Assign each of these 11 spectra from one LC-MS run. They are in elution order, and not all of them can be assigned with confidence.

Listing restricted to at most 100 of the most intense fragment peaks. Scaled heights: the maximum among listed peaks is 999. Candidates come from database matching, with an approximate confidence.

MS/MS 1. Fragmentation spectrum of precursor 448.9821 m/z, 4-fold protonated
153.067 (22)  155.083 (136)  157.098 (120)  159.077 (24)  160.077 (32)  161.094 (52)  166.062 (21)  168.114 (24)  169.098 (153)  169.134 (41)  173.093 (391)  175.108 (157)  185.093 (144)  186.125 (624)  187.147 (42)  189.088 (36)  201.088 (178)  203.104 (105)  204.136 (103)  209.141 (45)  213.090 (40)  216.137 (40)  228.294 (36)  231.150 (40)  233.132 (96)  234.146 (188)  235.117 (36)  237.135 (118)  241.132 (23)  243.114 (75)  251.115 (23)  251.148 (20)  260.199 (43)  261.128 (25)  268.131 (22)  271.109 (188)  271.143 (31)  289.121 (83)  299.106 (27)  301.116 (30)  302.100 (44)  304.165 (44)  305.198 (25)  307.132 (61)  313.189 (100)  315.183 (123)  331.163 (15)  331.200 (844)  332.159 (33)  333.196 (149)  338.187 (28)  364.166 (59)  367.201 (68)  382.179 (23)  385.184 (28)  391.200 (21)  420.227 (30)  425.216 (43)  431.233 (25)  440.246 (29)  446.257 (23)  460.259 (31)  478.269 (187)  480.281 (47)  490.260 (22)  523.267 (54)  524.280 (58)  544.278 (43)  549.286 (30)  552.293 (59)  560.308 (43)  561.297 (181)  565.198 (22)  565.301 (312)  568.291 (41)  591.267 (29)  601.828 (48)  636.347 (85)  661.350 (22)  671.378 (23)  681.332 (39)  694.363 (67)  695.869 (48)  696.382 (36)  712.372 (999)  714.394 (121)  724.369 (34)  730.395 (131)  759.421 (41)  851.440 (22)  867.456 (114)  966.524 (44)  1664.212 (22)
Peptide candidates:
1. AETTSTVHVH(ox)PHLYGK [tentative]
2. AETTSTVHVHPH(ox)LYGK [speculative]
3. AETTSTVHVHP(ox)HLYGK [speculative]
Peak labels (best match):
| m/z | ion |
|---|---|
| 186.13 | y2-18 |
| 173.09 | a2 |
| 201.09 | b2 |
| 714.39 | y6 |
| 867.46 | y7 |
| 204.14 | y2 |
| 367.20 | y3 |
| 552.29 | y9^2 |
| 695.87 | y12^2 |
| 601.83 | y10^2 |
| 480.28 | y4 |
| 966.52 | y8 |
| 591.27 | b6 |

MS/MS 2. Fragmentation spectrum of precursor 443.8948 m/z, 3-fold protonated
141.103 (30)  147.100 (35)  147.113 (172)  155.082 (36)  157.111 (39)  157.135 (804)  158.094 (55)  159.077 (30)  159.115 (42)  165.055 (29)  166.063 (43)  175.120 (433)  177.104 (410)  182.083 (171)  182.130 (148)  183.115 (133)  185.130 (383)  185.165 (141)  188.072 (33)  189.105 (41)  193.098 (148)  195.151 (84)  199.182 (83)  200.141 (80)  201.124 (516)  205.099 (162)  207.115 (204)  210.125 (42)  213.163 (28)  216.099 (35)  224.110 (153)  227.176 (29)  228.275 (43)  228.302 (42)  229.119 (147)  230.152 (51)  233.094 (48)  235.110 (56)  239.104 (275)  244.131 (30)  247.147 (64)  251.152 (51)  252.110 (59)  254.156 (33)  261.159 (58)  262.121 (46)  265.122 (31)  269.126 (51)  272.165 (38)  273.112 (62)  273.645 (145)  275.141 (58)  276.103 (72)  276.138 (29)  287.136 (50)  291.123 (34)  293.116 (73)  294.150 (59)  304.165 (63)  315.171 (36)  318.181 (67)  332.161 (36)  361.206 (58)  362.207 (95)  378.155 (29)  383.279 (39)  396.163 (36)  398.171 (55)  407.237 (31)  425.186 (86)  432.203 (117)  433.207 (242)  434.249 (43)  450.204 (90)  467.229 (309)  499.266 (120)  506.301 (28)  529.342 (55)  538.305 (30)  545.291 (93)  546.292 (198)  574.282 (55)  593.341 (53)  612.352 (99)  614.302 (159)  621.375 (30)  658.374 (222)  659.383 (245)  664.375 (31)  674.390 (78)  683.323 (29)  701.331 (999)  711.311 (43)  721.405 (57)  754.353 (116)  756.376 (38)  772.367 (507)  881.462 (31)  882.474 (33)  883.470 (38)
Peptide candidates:
1. HH(ox)SPVYSVIM(ox)K [speculative]
2. H(ox)HSPVYSVIM(ox)K [speculative]
Peak labels (best match):
| m/z | ion |
|---|---|
| 147.11 | y1 |
| 318.18 | y8^3 |
| 273.11 | b2-18 |
| 294.15 | y2 |
| 574.28 | b5 |
| 529.34 | y5-64 |
| 593.34 | y5 |
| 230.15 | y2-64 |
| 291.12 | b2 |
| 407.24 | y3 |
| 276.14 | y2-18 |
| 378.16 | b3 |
| 506.30 | y4 |

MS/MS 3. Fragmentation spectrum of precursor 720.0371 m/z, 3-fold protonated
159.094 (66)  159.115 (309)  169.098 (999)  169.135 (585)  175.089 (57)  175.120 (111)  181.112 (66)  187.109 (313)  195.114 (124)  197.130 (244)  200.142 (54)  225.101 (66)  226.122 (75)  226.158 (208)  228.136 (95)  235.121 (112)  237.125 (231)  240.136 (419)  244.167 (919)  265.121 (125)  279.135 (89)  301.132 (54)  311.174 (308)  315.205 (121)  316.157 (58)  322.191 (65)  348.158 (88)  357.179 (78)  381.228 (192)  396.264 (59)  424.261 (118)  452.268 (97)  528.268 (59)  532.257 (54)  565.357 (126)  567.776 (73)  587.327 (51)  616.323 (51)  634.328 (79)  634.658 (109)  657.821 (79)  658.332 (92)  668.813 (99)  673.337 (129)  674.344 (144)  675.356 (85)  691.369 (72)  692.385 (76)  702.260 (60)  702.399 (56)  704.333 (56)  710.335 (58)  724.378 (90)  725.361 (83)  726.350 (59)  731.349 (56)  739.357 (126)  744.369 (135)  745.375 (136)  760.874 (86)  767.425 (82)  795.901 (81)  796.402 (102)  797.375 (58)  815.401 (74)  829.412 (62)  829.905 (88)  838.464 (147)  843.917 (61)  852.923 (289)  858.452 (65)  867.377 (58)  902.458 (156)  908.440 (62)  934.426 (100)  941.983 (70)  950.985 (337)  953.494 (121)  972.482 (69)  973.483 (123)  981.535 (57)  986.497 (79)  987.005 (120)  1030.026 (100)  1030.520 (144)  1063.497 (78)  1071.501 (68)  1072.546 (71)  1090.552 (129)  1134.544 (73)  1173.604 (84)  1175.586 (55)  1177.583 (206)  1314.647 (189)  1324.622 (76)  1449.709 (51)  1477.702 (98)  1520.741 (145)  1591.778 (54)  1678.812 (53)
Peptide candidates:
1. VSAPVNLYHSHDAW(ox)LAHPK [fair]
Peak labels:
| m/z | ion |
|---|---|
| 169.10 | b2-18 |
| 244.17 | y2 |
| 169.14 | PV-28 internal |
| 240.14 | b3-18 |
| 950.99 | y16^2 |
| 187.11 | b2 |
| 159.12 | a2 |
| 311.17 | PVN internal |
| 852.92 | y14^2 |
| 197.13 | PV internal |
| 226.16 | y2-18 |
| 1177.58 | y10 |
| 381.23 | y3 |
| 1314.65 | y11 |
| 902.46 | y15^2 |
| 838.46 | y7 |
| 1030.52 | y18^2+i |
| 1090.55 | y9 |
| 739.36 | y12^2 |
| 953.49 | y8 |
| 987.01 | y17^2+i |
| 424.26 | PVNL internal |
| 235.12 | HP internal |
| 634.66 | y16^3+i |
| 796.40 | y13^2+i |
| 1030.03 | y18^2 |
| 1477.70 | y12 |
| 452.27 | y4 |
| 228.14 | NL internal |
| 724.38 | PVNLYH internal |
| 767.43 | y6 |
| 795.90 | y13^2 |
| 986.50 | y17^2 |
| 657.82 | y11^2 |
| 634.33 | y16^3 |
| 1072.55 | y9-18 |
| 941.98 | y16-18^2 |
| 159.09 | imm(W) |
| 225.10 | HS internal |
| 322.19 | LAH internal |
| 843.92 | y14-18^2 |
| 797.38 | b14^2 |
| 301.13 | YH internal |
| 200.14 | NL-28 internal |
| 587.33 | PVNLY internal |

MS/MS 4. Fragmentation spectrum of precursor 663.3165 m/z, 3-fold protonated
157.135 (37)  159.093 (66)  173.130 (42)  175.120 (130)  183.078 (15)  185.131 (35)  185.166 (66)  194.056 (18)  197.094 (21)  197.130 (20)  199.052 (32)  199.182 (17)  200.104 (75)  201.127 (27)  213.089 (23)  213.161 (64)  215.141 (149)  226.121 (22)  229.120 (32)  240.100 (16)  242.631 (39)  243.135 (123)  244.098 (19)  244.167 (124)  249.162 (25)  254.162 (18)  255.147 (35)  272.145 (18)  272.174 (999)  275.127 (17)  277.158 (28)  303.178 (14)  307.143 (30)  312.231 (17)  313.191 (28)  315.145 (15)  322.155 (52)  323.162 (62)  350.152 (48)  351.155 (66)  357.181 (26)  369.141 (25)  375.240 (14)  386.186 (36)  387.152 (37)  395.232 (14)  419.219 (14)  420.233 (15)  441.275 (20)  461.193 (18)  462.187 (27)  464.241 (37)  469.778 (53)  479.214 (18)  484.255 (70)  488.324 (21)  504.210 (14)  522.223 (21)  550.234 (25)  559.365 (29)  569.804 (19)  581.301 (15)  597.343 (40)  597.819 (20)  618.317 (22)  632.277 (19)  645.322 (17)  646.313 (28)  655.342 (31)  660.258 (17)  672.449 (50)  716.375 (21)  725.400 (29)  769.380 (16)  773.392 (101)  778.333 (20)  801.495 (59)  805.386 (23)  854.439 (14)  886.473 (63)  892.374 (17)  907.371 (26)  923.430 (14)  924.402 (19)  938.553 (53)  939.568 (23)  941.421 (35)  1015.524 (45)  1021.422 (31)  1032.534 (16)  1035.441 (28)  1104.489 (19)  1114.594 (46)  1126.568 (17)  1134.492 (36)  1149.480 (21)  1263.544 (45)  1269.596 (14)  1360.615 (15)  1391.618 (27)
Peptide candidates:
1. LENPQHGN(-nh3)FNEQLPDPR [speculative]
2. LENPQHGNFN(-nh3)EQLPDPR [speculative]
3. LENPQ(-nh3)HGNFNEQLPDPR [speculative]
Peak labels (best match):
| m/z | ion |
|---|---|
| 272.17 | y2 |
| 215.14 | a2 |
| 175.12 | y1 |
| 243.14 | b2 |
| 484.26 | y4 |
| 1263.54 | b11 |
| 597.34 | y5 |
| 242.63 | y4^2 |
| 1134.49 | b10 |
| 255.15 | y2-17 |
| 725.40 | y6 |
| 1391.62 | b12 |
| 357.18 | b3 |
| 213.09 | PD internal |
| 226.12 | PQ internal |
| 632.28 | b11^2 |
| 254.16 | y2-18 |
| 854.44 | y7 |
| 1269.60 | y11 |

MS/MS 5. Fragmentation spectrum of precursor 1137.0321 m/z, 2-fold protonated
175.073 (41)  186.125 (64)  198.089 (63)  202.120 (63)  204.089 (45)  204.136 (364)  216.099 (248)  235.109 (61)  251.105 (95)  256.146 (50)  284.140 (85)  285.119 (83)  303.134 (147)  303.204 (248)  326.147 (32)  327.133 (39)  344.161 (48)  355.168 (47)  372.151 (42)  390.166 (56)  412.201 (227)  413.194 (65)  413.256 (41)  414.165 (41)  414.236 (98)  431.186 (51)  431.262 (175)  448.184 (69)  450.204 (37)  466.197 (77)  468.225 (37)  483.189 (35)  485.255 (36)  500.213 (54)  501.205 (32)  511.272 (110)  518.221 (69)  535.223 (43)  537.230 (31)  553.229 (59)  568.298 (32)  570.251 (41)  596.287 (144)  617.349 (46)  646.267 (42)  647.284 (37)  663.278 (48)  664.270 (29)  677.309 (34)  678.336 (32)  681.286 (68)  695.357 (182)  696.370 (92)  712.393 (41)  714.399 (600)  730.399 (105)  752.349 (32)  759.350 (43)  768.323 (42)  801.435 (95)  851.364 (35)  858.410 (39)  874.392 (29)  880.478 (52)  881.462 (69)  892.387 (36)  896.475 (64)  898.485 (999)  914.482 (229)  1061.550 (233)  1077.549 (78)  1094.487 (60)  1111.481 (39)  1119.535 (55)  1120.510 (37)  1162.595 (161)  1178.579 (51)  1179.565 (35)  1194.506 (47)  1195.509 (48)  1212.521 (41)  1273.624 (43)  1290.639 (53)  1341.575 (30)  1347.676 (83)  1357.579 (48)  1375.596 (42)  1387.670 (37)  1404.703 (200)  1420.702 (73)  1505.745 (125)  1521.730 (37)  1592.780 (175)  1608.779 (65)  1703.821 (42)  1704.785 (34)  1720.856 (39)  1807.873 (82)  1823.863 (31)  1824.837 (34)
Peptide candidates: unassigned

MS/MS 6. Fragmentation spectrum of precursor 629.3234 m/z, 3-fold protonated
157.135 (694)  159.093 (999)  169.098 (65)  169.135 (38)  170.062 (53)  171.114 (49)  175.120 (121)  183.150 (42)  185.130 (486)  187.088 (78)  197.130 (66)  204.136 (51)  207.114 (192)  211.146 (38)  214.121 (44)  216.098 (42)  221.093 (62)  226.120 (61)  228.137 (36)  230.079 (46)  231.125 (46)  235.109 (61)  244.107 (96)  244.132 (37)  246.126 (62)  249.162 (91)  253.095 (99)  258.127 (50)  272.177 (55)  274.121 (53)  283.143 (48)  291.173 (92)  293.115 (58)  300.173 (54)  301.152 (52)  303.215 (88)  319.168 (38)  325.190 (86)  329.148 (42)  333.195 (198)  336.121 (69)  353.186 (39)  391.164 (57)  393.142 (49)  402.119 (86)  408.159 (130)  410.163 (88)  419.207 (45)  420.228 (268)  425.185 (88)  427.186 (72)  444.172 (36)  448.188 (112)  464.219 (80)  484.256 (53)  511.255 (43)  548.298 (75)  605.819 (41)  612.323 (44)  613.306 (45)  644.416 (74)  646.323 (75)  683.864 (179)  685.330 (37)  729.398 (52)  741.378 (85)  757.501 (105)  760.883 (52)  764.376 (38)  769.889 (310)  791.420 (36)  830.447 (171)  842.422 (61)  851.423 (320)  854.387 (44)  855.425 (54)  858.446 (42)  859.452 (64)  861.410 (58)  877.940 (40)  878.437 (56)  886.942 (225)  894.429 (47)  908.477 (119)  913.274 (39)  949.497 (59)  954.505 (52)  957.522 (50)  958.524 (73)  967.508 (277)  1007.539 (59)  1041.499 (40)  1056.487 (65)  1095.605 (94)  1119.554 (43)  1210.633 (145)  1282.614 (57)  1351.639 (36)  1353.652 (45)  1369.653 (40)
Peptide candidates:
1. IAYGDGVDKHTD(-h2o)LVSWK [fair]
2. IAYGDGVDKHT(-h2o)DLVSWK [speculative]
Peak labels (best match):
| m/z | ion |
|---|---|
| 159.09 | imm(W) |
| 157.14 | a2 |
| 185.13 | b2 |
| 851.42 | y15^2 |
| 769.89 | y14^2 |
| 967.51 | y8 |
| 420.23 | y3 |
| 886.94 | y16^2 |
| 333.20 | y2 |
| 207.11 | AY-28 internal |
| 683.86 | y12^2 |
| 830.45 | y7 |
| 1210.63 | y10 |
| 1095.61 | y9 |
| 741.38 | y13^2 |
| 336.12 | YGD internal |
| 221.09 | YG internal |
| 246.13 | SW-28 internal |
| 235.11 | AY internal |
| 842.42 | y15-18^2 |
| 949.50 | y8-18 |
| 878.44 | y16-18^2+i |
| 484.26 | y8^2 |
| 274.12 | SW internal |
| 729.40 | y6 |
| 760.88 | y14-18^2 |
| 393.14 | YGDG internal |
| 230.08 | GDG internal |
| 329.15 | GDGV internal |
| 605.82 | y10^2 |
| 877.94 | y16-18^2 |
| 244.13 | DK internal |

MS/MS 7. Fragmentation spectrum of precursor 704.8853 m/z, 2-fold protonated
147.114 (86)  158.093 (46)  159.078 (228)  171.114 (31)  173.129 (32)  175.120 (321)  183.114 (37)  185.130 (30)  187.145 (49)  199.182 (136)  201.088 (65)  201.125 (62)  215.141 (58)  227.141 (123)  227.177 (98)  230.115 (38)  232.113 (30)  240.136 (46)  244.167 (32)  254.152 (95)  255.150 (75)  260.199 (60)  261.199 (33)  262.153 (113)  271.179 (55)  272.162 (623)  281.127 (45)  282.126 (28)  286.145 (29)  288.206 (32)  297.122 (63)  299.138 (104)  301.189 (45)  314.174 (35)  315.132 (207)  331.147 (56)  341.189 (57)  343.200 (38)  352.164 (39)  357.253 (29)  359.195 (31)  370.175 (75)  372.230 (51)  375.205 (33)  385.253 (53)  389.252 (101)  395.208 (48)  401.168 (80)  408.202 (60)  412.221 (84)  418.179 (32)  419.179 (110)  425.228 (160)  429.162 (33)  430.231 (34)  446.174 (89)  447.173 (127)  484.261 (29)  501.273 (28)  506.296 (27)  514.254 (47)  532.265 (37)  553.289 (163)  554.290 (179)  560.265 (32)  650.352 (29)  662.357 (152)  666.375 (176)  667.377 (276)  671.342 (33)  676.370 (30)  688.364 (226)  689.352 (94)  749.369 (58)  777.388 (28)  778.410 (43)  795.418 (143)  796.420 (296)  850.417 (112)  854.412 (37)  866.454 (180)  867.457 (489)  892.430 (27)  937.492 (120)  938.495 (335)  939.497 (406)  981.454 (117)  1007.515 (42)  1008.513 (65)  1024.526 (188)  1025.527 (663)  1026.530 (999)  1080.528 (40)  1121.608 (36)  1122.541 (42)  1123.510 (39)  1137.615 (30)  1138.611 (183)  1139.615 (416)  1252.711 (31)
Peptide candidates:
1. SAILSAAELQH(ox)PR [tentative]
2. SAILSAAELQHP(ox)R [speculative]
Peak labels (best match):
| m/z | ion |
|---|---|
| 272.16 | b3 |
| 175.12 | y1 |
| 159.08 | b2 |
| 1024.53 | y9 |
| 866.45 | y7 |
| 666.38 | y5 |
| 553.29 | y4 |
| 425.23 | y3 |
| 795.42 | y6 |
| 937.49 | y8 |
| 254.15 | b3-18 |
| 255.15 | y2-17 |
| 408.20 | y3-17 |
| 395.21 | LQH(ox) internal |
| 158.09 | y1-17 |
| 230.12 | SAA internal |
| 343.20 | LSAA internal |
| 314.17 | AEL internal |
| 244.17 | a3 |
| 1137.62 | y10 |

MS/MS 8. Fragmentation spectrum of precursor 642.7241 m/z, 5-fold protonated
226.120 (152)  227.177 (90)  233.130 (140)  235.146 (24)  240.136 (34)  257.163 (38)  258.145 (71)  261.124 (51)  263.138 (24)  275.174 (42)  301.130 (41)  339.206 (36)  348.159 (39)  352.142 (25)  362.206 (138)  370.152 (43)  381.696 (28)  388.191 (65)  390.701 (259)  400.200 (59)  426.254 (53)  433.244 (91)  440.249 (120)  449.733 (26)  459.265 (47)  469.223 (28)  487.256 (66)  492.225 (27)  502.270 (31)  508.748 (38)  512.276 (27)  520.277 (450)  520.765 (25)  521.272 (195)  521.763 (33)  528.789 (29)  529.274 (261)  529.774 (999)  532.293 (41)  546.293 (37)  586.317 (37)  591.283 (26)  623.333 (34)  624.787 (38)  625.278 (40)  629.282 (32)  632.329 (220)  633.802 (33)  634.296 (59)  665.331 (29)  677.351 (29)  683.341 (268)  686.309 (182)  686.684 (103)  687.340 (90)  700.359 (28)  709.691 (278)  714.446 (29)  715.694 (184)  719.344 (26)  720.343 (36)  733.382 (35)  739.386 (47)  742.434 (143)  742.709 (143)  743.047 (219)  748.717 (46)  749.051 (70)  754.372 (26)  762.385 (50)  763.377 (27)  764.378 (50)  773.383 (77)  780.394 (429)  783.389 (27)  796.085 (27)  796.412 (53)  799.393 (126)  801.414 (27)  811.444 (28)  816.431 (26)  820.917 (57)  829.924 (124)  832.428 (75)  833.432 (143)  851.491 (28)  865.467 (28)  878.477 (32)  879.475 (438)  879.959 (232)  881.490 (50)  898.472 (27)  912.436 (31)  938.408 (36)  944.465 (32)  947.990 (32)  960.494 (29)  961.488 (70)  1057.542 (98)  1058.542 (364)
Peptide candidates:
1. FRVEPLHPDQD(-h2o)QTLVHYSVWPYSASQK [tentative]
2. FRVEPLHPDQDQT(-h2o)LVHYSVWPYSASQK [speculative]
3. FRVEPLHPD(-h2o)QDQTLVHYSVWPYSASQK [speculative]
Peak labels (best match):
| m/z | ion |
|---|---|
| 520.28 | y5 |
| 780.39 | y7 |
| 683.34 | y6 |
| 390.70 | y7^2 |
| 632.33 | b16^3 |
| 715.69 | b18^3 |
| 742.43 | b6 |
| 362.21 | y3 |
| 829.92 | b14^2 |
| 440.25 | b7^2 |
| 686.68 | b17^3 |
| 433.24 | y4 |
| 773.38 | b13^2 |
| 258.15 | y2-17 |
| 749.05 | b19^3+i |
| 400.20 | VHY internal |
| 820.92 | b14-18^2 |
| 764.38 | b13-18^2 |
| 762.39 | y7-18 |
| 748.72 | b19^3 |
| 275.17 | y2 |
| 532.29 | b4 |
| 348.16 | PYS internal |
| 257.16 | y2-18 |
| 546.29 | b9^2 |
| 947.99 | b16^2 |
| 502.27 | y5-18 |
| 665.33 | y6-18 |
| 381.70 | y7-18^2 |

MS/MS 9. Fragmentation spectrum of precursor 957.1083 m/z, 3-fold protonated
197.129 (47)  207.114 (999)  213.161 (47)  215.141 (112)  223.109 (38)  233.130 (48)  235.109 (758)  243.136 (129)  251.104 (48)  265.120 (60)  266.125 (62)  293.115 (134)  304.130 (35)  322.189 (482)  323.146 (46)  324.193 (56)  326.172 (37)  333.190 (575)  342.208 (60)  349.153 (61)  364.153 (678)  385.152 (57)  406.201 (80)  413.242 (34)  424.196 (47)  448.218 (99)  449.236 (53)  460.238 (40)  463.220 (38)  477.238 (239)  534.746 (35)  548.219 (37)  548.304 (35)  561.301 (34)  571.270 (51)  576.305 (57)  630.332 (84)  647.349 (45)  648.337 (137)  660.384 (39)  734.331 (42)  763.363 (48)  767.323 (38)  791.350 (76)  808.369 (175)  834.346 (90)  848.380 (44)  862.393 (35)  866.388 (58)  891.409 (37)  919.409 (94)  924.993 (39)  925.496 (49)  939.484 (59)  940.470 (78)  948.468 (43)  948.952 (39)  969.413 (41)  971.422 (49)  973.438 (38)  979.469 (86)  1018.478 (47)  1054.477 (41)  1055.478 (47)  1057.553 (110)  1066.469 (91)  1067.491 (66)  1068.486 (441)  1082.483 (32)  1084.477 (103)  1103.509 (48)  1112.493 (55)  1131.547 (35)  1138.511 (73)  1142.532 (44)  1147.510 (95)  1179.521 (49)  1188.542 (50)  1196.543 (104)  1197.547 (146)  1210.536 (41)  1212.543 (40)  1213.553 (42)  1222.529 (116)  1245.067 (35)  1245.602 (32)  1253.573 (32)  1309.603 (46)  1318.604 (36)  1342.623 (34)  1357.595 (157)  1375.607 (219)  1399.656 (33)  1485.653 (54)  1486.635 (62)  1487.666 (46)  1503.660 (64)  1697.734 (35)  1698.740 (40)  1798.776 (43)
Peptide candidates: unidentified

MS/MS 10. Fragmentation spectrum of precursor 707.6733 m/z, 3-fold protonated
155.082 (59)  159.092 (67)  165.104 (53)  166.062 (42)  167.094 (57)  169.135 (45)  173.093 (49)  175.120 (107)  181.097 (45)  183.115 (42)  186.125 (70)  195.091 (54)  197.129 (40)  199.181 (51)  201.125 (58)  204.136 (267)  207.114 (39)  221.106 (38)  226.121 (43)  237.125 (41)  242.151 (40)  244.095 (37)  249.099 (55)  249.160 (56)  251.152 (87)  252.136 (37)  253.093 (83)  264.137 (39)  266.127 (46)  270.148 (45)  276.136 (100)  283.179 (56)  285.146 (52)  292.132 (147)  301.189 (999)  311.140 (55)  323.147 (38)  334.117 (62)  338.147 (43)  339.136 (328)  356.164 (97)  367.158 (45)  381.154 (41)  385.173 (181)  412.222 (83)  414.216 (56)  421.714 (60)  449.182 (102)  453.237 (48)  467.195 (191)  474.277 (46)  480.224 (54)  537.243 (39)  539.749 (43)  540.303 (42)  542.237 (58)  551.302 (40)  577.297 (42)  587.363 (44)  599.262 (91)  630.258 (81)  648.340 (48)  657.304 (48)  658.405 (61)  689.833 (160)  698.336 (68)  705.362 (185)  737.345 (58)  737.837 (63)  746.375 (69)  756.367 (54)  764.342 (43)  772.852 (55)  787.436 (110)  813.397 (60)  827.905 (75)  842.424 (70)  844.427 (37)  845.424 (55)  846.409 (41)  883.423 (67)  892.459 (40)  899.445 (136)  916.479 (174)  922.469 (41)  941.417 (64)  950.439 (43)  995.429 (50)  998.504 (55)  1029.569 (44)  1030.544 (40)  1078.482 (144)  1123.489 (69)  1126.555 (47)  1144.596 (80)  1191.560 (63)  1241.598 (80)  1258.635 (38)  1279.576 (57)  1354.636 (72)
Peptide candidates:
1. (fo)-FYQYIHDQVGHGAFEPGK [fair]
Peak labels:
| m/z | ion |
|---|---|
| 301.19 | y3 |
| 339.14 | b2 |
| 204.14 | y2 |
| 467.20 | b3 |
| 705.36 | y7 |
| 689.83 | y13^2 |
| 292.13 | YQ internal |
| 899.45 | y9 |
| 449.18 | b3-18 |
| 276.14 | GAF internal |
| 251.15 | IH internal |
| 412.22 | y4-18 |
| 253.09 | HD internal |
| 630.26 | b4 |
| 1241.60 | y12 |
| 827.91 | y15^2 |
| 186.13 | y2-18 |
| 842.42 | y8 |
| 1123.49 | b8 |
| 746.38 | y14^2 |
| 883.42 | y16-17^2 |
| 421.71 | y8^2 |
| 155.08 | PG internal |
| 737.35 | b12^2 |
| 1279.58 | b10 |
| 283.18 | y3-18 |
| 414.22 | YIH internal |
| 772.85 | b13^2 |
| 998.50 | y10 |
| 311.14 | a2 |
| 480.22 | HDQV internal |
| 995.43 | b7 |
| 648.34 | y6 |
| 266.13 | HGA internal |
| 764.34 | b13-17^2 |
| 950.44 | b16-18^2 |
| 577.30 | y5 |
| 381.15 | HDQ internal |
| 264.14 | YQ-28 internal |
| 323.15 | GHGA internal |
| 244.10 | DQ internal |

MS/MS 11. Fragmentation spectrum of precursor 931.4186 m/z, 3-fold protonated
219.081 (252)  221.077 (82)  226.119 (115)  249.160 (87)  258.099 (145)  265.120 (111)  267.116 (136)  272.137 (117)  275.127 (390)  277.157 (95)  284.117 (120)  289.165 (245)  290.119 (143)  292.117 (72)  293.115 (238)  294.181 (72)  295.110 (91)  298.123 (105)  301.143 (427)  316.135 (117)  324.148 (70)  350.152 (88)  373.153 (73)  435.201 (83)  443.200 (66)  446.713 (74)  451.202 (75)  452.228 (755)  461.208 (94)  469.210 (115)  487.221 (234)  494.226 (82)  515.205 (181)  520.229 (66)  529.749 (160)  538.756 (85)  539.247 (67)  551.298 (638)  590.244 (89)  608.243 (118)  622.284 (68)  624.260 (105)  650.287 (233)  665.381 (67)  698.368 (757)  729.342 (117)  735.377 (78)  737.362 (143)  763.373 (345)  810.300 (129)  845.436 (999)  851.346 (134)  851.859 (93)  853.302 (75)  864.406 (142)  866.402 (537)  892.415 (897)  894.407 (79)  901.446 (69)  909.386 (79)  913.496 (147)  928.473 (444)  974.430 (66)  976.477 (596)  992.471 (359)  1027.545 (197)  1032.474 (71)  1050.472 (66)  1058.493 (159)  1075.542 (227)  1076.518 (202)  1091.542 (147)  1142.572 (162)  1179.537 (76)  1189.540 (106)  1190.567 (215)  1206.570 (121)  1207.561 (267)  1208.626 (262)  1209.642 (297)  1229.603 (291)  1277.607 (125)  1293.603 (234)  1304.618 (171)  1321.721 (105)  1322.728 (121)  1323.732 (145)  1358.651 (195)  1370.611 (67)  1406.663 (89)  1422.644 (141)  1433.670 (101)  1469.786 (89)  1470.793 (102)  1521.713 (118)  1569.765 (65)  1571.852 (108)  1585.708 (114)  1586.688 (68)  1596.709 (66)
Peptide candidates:
1. (+26)-HHWYLEPSMYESDVM(ox)FFVYNR [speculative]
Peak labels:
| m/z | ion |
|---|---|
| 845.44 | y6 |
| 892.42 | b6 |
| 698.37 | y5 |
| 452.23 | y3 |
| 551.30 | y4 |
| 928.47 | y7-64 |
| 301.14 | b2 |
| 992.47 | y7 |
| 763.37 | b5 |
| 1229.60 | y10-64 |
| 219.08 | SM internal |
| 289.17 | y2 |
| 293.12 | YE internal |
| 1293.60 | y10 |
| 487.22 | b3 |
| 650.29 | b4 |
| 1027.55 | y8-64 |
| 1358.65 | y11-64 |
| 1142.57 | y9-64 |
| 529.75 | b8-18^2 |
| 1058.49 | b8-18 |
| 1091.54 | y8 |
| 1422.64 | y11 |
| 1206.57 | y9 |
| 608.24 | PSMYE internal |
| 1521.71 | y12-64 |
| 316.14 | PSM internal |
| 272.14 | y2-17 |
| 469.21 | b3-18 |
| 1585.71 | y12 |
| 265.12 | YE-28 internal |
| 1189.54 | b9-18 |
| 298.12 | PSM-18 internal |
| 277.16 | YL internal |
| 350.15 | WY internal |
| 249.16 | YL-28 internal |
| 538.76 | b8^2 |
| 435.20 | y3-17 |
| 735.38 | a5 |
| 446.71 | b6^2 |
| 324.15 | HW internal |
| 1586.69 | b12 |
| 1370.61 | b10 |

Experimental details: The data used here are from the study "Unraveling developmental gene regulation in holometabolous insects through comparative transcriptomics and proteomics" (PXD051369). The sample analysed here came from Bombyx mori. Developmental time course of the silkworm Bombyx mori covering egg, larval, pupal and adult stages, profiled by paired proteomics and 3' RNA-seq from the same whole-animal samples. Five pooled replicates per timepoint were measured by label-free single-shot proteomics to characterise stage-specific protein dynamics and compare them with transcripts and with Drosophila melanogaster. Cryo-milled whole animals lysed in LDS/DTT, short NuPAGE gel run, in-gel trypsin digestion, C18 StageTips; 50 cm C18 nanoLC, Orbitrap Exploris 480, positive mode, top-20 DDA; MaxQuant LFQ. Sample details: material: whole animal; time: egg, freshly laid (white); stage: egg. Cleavage enzyme: trypsin. Instrument: Orbitrap Exploris 480; fragmentation: HCD.